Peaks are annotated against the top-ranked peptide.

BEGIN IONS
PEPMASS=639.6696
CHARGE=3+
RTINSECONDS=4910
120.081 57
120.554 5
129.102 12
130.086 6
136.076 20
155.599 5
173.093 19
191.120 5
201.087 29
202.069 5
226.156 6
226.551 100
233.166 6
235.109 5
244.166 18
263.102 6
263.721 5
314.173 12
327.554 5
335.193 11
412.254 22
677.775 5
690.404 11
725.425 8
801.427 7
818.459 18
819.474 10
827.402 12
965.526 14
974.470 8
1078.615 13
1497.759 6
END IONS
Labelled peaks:
mz,ion
120.081,Imm-F
129.102,y1-H2O
130.086,y1-NH3
136.076,Imm-Y
226.156,b2
244.166,y2
412.254,y4
725.425,y7
827.402,b7
974.470,b8
Peptide: KPFGYAYFAFDVVPAPK
How sure: 90%
PTMs: none
Calculated monoisotopic mass: 1915.9873 Da
Explained intensity: 36%
Backbone bonds with an ion: 6 of 16
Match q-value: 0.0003
Neutral mass: 1915.987 Da
Probably co-isolated: AELFQELLSTK, 2+, precursor 639.85. Ions: b2 201.087, b3 314.173, y3 335.193, y6 690.404, y7 818.459, y8 965.526, y9 1078.615

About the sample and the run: The sample was taken from Fomitopsis pinicola. Shotgun proteomics compared the brown-rot fungus Fomitopsis pinicola grown in solid-state culture on pine wood under normoxia (air) and anoxia (nitrogen). The aim was to characterise the molecular changes, including wood-degrading enzymes, induced by each atmosphere. The protease here was trypsin. The spectra were recorded on Orbitrap Exploris 480.